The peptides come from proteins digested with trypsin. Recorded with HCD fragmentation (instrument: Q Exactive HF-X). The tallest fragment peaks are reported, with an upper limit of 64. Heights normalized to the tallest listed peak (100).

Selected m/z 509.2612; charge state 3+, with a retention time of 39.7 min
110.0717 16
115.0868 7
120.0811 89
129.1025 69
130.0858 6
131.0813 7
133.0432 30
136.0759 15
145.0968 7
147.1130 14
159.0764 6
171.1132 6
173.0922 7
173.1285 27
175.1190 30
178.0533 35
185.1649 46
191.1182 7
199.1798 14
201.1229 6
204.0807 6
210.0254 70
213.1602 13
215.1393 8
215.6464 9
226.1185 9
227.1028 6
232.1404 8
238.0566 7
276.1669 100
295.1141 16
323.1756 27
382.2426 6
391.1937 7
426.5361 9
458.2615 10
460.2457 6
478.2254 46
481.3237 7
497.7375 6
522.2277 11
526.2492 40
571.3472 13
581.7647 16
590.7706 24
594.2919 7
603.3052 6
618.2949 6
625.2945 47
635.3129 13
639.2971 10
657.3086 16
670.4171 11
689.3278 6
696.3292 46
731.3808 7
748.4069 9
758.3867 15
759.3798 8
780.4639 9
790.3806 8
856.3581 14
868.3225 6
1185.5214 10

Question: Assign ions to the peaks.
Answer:
mz,ion
175.1190,y1
276.1669,y2
391.1937,y3
478.2254,y4
625.2945,y5
696.3292,y6
856.3581,y7
1185.5214,y10
657.3086,y11(2+)
213.1602,b2
571.3472,b5
670.4171,b6
185.1649,a2
458.2615,internal KTEV
120.0811,immonium F
133.0432,immonium C(cam)

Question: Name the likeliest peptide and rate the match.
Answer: VIKTEVC[Carbamidomethyl]AFSDTR, probability 0.99